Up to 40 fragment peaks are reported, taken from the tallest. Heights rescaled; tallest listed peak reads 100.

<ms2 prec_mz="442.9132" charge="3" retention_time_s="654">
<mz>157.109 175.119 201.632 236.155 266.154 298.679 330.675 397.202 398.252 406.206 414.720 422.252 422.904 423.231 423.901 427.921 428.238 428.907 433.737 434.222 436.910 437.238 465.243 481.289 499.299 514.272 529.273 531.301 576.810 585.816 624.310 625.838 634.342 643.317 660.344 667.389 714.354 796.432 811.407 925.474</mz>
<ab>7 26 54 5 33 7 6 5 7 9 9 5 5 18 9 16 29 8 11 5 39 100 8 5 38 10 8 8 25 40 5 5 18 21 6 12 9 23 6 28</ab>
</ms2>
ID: RLQTPAEEARR
Estimated confidence: high, 99%
Molecular formula: C54H95N21O18
Error: +1.0 ppm
Explained intensity: 79%
Backbone bonds with an ion: 9 of 10
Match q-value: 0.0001
Taxon: Toxoplasma gondii
Peak identities:
y1-18: 157.11
y1: 175.12
y3^2: 201.63
y4^2: 266.15
b5^2: 298.68
y5^2: 330.68
b3: 398.25
y7-17^2: 406.21
y7^2: 414.72
p-18^3: 436.91
p-17^3: 437.24
y8^2: 465.24
b4-18: 481.29
b4: 499.30
y4-17: 514.27
y9^2: 529.27
y4: 531.30
b10^2: 576.81
y10^2: 585.82
y5-17: 643.32
y5: 660.34
b6: 667.39
y6-17: 714.35
b7: 796.43
y7-17: 811.41
b8: 925.47

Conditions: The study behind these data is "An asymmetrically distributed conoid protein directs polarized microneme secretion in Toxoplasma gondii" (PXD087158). Sample from Toxoplasma gondii ME49. Proximity-labelling proteomics in Toxoplasma gondii to map protein neighbourhoods of the inner conoid. CF5-TurboID samples were compared with cytosolic TurboID controls, and N- and C-terminal ICAT TurboID fusions were compared with matching controls, with two to three biological replicates each. Conditions of this sample: extract: streptavidin enrichment of biotinylated proteins, in-gel tryptic digest. Digestion of the proteins employed trypsin.